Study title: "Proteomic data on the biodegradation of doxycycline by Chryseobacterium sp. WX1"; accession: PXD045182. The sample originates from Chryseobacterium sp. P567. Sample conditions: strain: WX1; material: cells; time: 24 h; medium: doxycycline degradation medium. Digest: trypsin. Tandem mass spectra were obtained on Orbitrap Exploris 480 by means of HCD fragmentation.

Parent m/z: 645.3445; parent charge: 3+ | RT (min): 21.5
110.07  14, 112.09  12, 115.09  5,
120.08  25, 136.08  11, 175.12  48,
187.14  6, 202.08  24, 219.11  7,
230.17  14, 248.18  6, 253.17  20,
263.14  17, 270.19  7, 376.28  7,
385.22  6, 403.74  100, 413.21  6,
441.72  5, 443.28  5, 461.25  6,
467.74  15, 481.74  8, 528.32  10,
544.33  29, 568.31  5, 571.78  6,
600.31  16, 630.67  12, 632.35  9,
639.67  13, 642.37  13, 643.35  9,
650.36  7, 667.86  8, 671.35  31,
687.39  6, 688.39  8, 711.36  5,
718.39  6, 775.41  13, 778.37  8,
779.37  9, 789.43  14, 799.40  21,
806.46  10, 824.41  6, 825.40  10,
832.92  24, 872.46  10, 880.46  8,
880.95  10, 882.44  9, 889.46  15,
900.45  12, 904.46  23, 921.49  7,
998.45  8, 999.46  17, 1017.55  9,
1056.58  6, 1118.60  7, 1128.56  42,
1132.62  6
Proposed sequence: LRDNTAQTLDFNTLRR
Certainty: 99%
Runners-up: -
Precursor error: -0.7 ppm; Matched intensity: 66%; Bond coverage: 10 of 15; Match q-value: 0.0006; Source protein: T9SS type A sorting domain-containing protein (EU348_20210, A0A411DSN7); Protein positions: 370-385; Measured neutral mass: 1933.012 Da; Residues whose order the peaks leave open: L1-R2, F11-R15
Peak identities: 112.09 [immonium R-NH3], 120.08 [immonium F], 175.12 [y1], 253.17 [b2-NH3], 270.19 [b2], 385.22 [b3], 403.74 [y6++], 441.72 [b8-H2O++], 461.25 [y7++], 528.32 [y4-NH3], 568.31 [y9++], 600.31 [b5], 632.35 [y10++], 639.67 [prec-NH3+++], 642.37 [y5-NH3], 643.35 [a6], 667.86 [y11++], 671.35 [b6], 718.39 [y12++], 775.41 [y13++], 789.43 [y6-NH3], 799.40 [b7], 806.46 [y6], 824.41 [y14-NH3++], 832.92 [y14++], 872.46 [a8], 880.46 [b15++], 880.95 [b15++ iso1], 882.44 [b8-H2O], 900.45 [b8], 904.46 [y7-NH3], 921.49 [y7], 1017.55 [y8-NH3], 1118.60 [y9-NH3], 1128.56 [b10]